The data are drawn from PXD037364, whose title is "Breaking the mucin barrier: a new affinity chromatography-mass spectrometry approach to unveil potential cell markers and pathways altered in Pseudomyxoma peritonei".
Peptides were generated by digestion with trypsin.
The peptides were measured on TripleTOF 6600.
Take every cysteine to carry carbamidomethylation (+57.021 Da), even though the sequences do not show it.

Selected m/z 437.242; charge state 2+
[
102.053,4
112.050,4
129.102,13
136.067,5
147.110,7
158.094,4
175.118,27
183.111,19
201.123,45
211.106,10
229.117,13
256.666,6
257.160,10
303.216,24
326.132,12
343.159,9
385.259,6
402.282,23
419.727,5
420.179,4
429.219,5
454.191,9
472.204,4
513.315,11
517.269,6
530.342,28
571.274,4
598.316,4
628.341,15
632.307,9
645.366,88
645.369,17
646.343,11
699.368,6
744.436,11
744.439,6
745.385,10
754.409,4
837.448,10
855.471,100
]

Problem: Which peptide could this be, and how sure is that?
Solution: EVDQVKR
Est. probability: 99%
Alternatives: -

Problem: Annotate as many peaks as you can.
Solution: a1 = 102.053, y1-NH3 = 158.094, y1 = 175.118, a2 = 201.123, b2-H2O = 211.106, b2 = 229.117, y4-NH3^2+ = 257.160, y2 = 303.216, b3-H2O = 326.132, internal VDQ = 343.159, y3-NH3 = 385.259, y3 = 402.282, b4-H2O = 454.191, b4 = 472.204, y4-NH3 = 513.315, y4 = 530.342, b5 = 571.274, y5-NH3 = 628.341, y5 = 645.369, b6 = 699.368, y6 = 744.436

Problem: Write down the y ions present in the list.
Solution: y1, y2, y3, y4, y5 and y6.

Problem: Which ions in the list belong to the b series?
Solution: b2, b4, b5 and b6.